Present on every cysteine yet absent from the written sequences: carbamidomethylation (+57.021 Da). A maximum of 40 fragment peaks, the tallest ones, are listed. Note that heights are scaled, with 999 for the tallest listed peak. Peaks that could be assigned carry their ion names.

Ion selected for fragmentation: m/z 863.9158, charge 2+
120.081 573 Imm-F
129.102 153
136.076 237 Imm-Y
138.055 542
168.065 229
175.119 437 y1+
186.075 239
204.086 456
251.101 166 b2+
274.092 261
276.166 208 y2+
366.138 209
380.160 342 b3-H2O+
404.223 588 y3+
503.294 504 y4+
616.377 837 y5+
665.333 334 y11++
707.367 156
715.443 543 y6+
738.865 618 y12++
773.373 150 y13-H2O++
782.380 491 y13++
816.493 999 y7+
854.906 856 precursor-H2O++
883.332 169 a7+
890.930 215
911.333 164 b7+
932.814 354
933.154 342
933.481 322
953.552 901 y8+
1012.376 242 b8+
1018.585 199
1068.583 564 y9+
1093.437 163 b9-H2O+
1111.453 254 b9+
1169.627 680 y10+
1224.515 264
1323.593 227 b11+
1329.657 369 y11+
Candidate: YSFCTDHTVLVQTR 0.99
Mods: only the fixed ones
Formula: C75H115N21O24S
Precursor mass error: +1.5 ppm
Share of listed intensity explained: 75%
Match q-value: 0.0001
From protein: Fibronectin (FN1, P02751)
Protein positions: 398-411
Measured neutral mass: 1725.817 Da
Order taken from the database: none

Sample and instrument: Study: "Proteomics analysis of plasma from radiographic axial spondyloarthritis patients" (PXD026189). Species: Homo sapiens. Recorded for this sample: material: depleted plasma; treatment: adalimumab; clinical group: axial spondyloarthritis, non-responder. Protease: trypsin. Instrument: Q Exactive HF.